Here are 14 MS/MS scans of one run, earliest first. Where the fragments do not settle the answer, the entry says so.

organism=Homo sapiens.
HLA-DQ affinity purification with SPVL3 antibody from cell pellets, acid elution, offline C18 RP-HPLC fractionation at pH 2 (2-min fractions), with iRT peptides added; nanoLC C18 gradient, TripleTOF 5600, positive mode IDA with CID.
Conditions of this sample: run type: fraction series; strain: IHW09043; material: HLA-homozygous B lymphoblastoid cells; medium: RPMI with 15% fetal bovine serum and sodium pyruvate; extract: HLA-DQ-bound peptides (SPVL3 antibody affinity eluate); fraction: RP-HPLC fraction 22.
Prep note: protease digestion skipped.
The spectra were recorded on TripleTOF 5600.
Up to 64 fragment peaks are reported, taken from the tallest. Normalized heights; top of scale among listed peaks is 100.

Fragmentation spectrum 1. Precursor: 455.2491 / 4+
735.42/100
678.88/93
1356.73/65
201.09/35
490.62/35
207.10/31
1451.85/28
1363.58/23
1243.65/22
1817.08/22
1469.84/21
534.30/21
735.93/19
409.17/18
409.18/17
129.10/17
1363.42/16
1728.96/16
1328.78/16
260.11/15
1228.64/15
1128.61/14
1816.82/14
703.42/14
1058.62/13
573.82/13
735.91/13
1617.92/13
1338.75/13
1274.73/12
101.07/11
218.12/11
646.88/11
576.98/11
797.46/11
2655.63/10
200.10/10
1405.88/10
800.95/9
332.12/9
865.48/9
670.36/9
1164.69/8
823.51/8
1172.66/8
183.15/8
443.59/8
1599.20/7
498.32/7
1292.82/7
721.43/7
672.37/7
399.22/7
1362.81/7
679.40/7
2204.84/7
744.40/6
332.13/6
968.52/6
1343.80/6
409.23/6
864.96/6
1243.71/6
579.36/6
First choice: KPVSKM[+15.9949]RMATPLLMQA (possible, 50%) or KPVSKMRM[+15.9949]ATPLLMQA (unlikely, 35%)
These differ only in where the modification sits.
Measured neutral mass: 1816.967 Da
Matched peaks, assuming the first: imm Q at 101.07, y2-NH3 at 201.09, int(MQ) at 260.11, y3-NH3 at 332.13, b13+++ at 490.62, b14+++ at 534.30, b10++ at 573.82, b15+++ at 576.98, b6-NH3 at 670.36, y6 at 672.37, b12++ at 678.88, b13++ at 735.42, b14++ at 800.95, b15++ at 864.96, b10-H2O at 1128.61, b11 at 1243.65, b12-H2O at 1338.75, b12 at 1356.73, b13-H2O at 1451.85, b13 at 1469.84, b15 at 1728.96

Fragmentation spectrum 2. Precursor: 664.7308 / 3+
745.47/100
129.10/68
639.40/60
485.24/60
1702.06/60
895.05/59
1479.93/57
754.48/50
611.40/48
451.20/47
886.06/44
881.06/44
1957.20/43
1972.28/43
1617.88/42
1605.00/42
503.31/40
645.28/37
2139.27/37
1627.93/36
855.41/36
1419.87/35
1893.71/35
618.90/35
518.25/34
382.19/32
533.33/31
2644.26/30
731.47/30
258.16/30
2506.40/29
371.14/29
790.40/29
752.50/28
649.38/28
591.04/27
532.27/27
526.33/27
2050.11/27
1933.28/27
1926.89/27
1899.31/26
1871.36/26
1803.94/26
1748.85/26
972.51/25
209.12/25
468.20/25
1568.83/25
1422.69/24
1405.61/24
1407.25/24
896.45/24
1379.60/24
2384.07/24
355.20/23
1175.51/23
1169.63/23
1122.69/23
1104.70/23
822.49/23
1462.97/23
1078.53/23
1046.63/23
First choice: AIRGQILSKLRLASPPSQG (probable, 90%)
Intensity explained: 26%
Measured neutral mass: 1991.171 Da
Matched peaks: y5-NH3 at 468.20, y5 at 485.24, a6 at 611.40, b11++ at 618.90, b6 at 639.40, b14-H2O++ at 745.47, b14++ at 754.48, b8-NH3 at 822.49, b17++ at 895.05, b15 at 1605.00, b16 at 1702.06

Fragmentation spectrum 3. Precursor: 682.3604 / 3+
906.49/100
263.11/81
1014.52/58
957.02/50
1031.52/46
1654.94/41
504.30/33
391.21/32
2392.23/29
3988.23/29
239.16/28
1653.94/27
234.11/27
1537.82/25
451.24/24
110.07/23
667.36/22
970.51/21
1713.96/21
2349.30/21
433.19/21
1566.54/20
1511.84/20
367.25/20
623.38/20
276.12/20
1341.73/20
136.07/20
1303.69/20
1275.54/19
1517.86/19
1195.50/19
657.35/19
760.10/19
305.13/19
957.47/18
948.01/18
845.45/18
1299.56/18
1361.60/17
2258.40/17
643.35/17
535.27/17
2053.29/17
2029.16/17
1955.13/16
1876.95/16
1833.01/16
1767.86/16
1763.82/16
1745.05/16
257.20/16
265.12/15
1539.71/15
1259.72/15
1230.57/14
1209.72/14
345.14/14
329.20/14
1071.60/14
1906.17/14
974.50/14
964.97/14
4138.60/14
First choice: IPRHYFSLGEIRNVETN (confident, 99%)
Intensity explained: 30%
Measured neutral mass: 2044.059 Da
Matched peaks: imm H at 110.07, y2 at 234.11, y3-H2O at 345.14, b3 at 367.25, b7++ at 451.24, b4 at 504.30, b11++ at 657.35, b5 at 667.36, y7 at 845.45, b15++ at 906.49, b16-H2O++ at 948.01, b16++ at 957.02, y8-NH3 at 957.47, y8 at 974.50, y9 at 1031.52

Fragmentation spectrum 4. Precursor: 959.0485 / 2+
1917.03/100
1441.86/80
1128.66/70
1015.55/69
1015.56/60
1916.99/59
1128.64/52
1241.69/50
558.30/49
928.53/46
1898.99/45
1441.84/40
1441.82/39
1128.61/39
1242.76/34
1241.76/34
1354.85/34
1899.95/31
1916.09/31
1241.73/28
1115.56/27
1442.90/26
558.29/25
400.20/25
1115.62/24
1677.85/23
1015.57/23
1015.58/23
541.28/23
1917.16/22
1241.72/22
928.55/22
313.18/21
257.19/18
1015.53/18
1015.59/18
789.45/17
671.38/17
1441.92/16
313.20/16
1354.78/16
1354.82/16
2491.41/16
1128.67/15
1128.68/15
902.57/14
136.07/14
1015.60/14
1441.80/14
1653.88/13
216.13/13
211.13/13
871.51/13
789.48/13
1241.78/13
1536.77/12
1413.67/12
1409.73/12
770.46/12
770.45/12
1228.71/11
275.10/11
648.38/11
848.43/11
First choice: YPSKSIILSGTVLPSAQR (possible, 50%) or YPSKSILLSGTVLPSAQR (possible, 50%)
The I/L forms fit the peaks equally well.
Measured neutral mass: 1916.082 Da
Matched peaks, assuming the first: imm Y at 136.07, y5-NH3 at 541.28, y5 at 558.29, y6 at 671.38, y7 at 770.45, b7 at 789.45, y8 at 871.51, y9 at 928.53, y10 at 1015.55, y11 at 1128.64, b12-H2O at 1228.71, y12 at 1241.72, y13 at 1354.82, y14 at 1441.84

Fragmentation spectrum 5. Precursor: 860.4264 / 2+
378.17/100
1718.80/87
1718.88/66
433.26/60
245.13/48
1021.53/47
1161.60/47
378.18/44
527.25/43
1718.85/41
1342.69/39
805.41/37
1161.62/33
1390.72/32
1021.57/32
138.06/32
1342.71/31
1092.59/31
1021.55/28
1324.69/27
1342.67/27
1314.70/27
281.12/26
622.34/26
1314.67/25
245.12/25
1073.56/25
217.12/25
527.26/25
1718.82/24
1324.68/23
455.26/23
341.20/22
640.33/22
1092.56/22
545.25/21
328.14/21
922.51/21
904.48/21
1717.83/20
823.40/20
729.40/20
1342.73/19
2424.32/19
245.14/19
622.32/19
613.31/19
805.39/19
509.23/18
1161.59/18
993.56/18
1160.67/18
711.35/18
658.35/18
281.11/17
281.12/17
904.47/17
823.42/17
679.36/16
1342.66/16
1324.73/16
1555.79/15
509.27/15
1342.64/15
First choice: LSGNLHGGSVVASYPFD (probable, 90%)
Intensity explained: 23%
Measured neutral mass: 1718.838 Da
Matched peaks: y2 at 281.12, y3 at 378.17, b6 at 622.34, b7 at 679.36, b15-H2O++ at 711.35, b9-H2O at 805.39, b9 at 823.40, b10-H2O at 904.47, a11 at 993.56, b11 at 1021.55, b12 at 1092.59, b13-H2O at 1161.60, b14-H2O at 1324.68, b14 at 1342.67

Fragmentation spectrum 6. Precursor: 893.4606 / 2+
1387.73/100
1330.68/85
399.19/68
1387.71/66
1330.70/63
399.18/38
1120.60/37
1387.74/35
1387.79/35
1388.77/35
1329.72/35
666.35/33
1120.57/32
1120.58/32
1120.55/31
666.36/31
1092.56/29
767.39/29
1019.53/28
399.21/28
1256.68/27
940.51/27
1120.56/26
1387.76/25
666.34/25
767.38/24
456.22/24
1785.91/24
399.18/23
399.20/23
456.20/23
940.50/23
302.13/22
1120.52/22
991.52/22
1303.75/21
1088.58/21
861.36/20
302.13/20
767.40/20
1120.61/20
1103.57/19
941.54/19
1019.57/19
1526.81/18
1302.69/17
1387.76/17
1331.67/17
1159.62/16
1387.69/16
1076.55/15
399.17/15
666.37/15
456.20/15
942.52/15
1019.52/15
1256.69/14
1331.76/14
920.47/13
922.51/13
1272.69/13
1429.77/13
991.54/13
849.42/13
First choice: SDVEVYRAVTPLGPPDA (probable, 90%)
Intensity explained: 27%
Measured neutral mass: 1784.907 Da
Matched peaks: b3 at 302.13, y4 at 399.19, y5 at 456.20, y7 at 666.35, y8 at 767.39, b7 at 849.42, a9 at 991.52, b9 at 1019.52, b10 at 1120.56, y12 at 1256.68, b12 at 1330.70, b13 at 1387.73, prec at 1785.91

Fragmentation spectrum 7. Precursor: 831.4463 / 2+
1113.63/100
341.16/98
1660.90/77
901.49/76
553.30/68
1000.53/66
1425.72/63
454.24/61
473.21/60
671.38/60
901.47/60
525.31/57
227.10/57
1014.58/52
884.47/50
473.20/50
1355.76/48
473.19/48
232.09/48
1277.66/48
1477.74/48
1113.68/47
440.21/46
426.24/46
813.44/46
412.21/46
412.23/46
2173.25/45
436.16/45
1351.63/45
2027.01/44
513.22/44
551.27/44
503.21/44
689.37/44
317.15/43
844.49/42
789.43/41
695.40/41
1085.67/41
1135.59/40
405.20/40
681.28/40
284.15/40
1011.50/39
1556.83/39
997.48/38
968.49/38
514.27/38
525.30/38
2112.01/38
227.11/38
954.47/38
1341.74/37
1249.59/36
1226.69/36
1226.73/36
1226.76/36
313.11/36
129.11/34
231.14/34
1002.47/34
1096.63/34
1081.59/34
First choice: LPENVKYGIVLDAGSS (probable, 90%)
Intensity explained: 23%
Measured neutral mass: 1660.878 Da
Matched peaks: y3-H2O at 232.09, y5 at 436.16, int(PENV) at 440.21, a5 at 525.30, b5 at 553.30, b12++ at 671.38, b8-NH3 at 884.47, b8 at 901.49, b9 at 1014.58, b10 at 1113.63, b11 at 1226.73, b12 at 1341.74, b15 at 1556.83

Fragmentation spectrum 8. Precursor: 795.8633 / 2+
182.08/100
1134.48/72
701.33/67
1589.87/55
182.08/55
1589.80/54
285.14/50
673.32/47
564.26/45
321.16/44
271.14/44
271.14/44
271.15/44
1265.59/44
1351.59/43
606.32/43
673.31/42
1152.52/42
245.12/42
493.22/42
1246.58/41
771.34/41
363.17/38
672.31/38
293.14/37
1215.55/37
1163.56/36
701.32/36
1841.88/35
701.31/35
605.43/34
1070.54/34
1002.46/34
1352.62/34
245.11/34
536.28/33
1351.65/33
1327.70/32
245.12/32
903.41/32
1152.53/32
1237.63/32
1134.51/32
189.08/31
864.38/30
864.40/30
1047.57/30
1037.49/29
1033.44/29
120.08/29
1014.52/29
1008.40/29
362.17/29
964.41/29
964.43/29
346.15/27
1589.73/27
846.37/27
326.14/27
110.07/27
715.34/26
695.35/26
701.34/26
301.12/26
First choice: TSFDIHYGSGSLSGY (confident, 99%)
Intensity explained: 22%
Measured neutral mass: 1589.712 Da
Matched peaks: imm H at 110.07, imm F at 120.08, y1 at 182.08, y3 at 326.14, a5 at 536.28, b5 at 564.26, b6 at 701.32, b7-H2O at 846.37, b7 at 864.40, b8-H2O at 903.41, b11-H2O at 1134.48, b11 at 1152.52, b12 at 1265.59, b13 at 1352.62

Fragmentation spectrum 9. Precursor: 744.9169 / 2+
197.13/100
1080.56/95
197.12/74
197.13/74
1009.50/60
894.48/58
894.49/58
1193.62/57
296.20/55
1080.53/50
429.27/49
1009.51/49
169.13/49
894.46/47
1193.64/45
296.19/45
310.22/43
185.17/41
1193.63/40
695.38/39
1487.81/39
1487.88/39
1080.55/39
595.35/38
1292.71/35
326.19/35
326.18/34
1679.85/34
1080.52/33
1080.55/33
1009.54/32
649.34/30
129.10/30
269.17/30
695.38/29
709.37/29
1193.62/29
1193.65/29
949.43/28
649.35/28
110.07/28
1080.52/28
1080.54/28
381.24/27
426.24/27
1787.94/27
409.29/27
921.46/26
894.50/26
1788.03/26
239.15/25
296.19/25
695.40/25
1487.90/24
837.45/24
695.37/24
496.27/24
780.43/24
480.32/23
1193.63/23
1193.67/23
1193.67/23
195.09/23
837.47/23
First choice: VPVIADGGIQNVGHI (confident, 99%)
Intensity explained: 25%
Measured neutral mass: 1487.819 Da
Matched peaks: imm H at 110.07, b2 at 197.13, b3 at 296.20, y3 at 326.18, b5 at 480.32, int(PVIAD) at 496.27, b6 at 595.35, y14++ at 695.38, y7 at 780.43, y8 at 837.45, y9 at 894.48, y10 at 1009.51, y11 at 1080.54, y12 at 1193.63, y13 at 1292.71

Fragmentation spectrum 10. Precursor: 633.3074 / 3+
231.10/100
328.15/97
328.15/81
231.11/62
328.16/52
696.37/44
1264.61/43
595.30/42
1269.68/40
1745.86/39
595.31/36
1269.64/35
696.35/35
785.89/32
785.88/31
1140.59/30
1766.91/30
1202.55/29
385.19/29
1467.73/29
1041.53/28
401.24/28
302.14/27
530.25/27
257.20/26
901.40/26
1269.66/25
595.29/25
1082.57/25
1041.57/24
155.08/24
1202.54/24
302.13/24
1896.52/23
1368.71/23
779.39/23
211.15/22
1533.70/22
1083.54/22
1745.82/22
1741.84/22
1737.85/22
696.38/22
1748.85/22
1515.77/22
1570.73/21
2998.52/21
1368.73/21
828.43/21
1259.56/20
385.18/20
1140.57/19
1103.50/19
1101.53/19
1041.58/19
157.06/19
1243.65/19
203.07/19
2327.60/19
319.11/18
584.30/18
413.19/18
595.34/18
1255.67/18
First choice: SHLASLSM[+15.9949]ARNTSPTPDP (possible, 60%) or something unlisted (possible, 40%)
Measured neutral mass: 1896.900 Da
Matched peaks: y2 at 231.10, y3 at 328.15, b7 at 696.37, b15++ at 785.88, y11 at 1202.55, b15 at 1570.73

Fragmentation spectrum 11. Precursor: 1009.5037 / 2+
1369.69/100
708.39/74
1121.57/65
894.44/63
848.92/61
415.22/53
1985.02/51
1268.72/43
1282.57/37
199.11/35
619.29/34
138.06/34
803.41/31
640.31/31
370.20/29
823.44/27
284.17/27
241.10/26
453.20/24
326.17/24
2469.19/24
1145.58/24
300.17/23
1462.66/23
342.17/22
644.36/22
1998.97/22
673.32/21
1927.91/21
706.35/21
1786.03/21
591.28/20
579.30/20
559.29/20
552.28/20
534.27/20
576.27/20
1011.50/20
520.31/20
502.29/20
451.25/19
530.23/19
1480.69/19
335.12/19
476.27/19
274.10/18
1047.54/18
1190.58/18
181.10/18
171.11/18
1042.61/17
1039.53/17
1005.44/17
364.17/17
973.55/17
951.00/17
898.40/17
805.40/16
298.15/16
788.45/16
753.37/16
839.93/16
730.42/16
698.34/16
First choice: [-17.0265]-QPIPTETFQVADRHPEVA (probable, 90%)
Intensity explained: 33%
Measured neutral mass: 2016.993 Da
Matched peaks: a2 at 181.10, int(PEV) at 326.17, int(HPE) at 364.17, y4 at 415.22, y5-H2O at 534.27, y5 at 552.28, int(PTETF) at 576.27, y6 at 708.39, y7-H2O at 805.40, y15-H2O++ at 839.93, y15++ at 848.92, y8 at 894.44, y10 at 1121.57, y12 at 1369.69

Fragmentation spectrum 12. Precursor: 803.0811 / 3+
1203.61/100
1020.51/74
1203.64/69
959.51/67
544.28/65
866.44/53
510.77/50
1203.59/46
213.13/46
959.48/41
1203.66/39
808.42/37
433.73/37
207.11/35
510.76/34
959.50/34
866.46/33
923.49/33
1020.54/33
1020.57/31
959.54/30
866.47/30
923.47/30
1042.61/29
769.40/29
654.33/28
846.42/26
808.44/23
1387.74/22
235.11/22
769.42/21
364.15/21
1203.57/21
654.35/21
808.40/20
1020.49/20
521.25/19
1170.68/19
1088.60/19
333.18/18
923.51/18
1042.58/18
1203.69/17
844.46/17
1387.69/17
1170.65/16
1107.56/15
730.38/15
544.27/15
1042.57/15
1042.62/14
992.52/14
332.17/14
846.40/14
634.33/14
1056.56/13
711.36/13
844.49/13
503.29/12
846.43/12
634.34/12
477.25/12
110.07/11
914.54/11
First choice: DPLPAHSGALPFPSPGPPQPPHPP (probable, 90%)
Intensity explained: 37%
Measured neutral mass: 2406.221 Da
Matched peaks: imm H at 110.07, y2 at 213.13, y3-H2O at 332.17, y8++ at 433.73, int(PGPPQ) at 477.25, y10++ at 510.76, y5 at 544.28, int(PPQPPH) at 654.33, y7 at 769.40, y16-NH3++ at 808.42, b9 at 846.42, y8 at 866.46, y9 at 923.47, b10 at 959.50, y10 at 1020.51, b11 at 1056.56, y11 at 1107.56, b12 at 1203.61, b14 at 1387.69
Further peaks fit a co-eluting peptide: SFEAQGALANIAVDKA/2 at m/z 802.92, with y3 at 333.18, b3 at 364.15, y11 at 1042.58, y12 at 1170.65

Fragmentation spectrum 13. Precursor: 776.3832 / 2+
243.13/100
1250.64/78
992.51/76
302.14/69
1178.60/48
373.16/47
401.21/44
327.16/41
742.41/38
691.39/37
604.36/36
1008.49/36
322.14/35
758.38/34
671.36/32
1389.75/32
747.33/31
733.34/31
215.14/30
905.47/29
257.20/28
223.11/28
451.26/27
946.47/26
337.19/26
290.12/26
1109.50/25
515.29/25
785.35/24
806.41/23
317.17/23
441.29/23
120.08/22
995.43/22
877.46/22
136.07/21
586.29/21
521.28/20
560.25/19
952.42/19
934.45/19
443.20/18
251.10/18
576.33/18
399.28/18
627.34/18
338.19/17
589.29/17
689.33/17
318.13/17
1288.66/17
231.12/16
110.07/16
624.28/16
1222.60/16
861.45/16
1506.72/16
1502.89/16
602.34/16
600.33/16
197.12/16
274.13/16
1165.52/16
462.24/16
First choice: IEMWSYAAKVAPAD (confident, 99%)
Intensity explained: 34%
Measured neutral mass: 1550.752 Da
Matched peaks: imm Y at 136.07, a2 at 215.14, b2 at 243.13, y3 at 302.14, int(SYA) at 322.14, b4 at 560.25, y6 at 600.33, y7 at 671.36, y8 at 742.41, y9 at 905.47, b8 at 952.42, y10 at 992.51, y11 at 1178.60, b11 at 1250.64

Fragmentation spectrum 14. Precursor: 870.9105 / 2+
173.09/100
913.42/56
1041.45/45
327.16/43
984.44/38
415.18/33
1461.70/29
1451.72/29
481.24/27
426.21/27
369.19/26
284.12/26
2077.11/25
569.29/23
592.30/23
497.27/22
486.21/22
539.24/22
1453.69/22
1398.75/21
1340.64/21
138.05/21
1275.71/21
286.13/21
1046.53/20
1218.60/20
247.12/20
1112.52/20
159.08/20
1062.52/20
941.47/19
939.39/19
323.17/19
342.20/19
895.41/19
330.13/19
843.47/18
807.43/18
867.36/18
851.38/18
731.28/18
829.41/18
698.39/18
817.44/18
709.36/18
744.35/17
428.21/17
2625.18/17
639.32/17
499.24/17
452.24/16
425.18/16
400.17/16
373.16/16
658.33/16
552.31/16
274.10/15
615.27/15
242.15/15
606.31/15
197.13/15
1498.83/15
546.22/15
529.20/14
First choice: APGMEPSGSVAGLGELDPG (probable, 90%)
Intensity explained: 26%
Measured neutral mass: 1739.806 Da
Matched peaks: y2 at 173.09, int(AGL) at 242.15, int(GELD) at 415.18, int(PSGSV) at 428.21, b5 at 486.21, b10-H2O at 895.41, b10 at 913.42, b11 at 984.44, b12 at 1041.45, b16 at 1453.69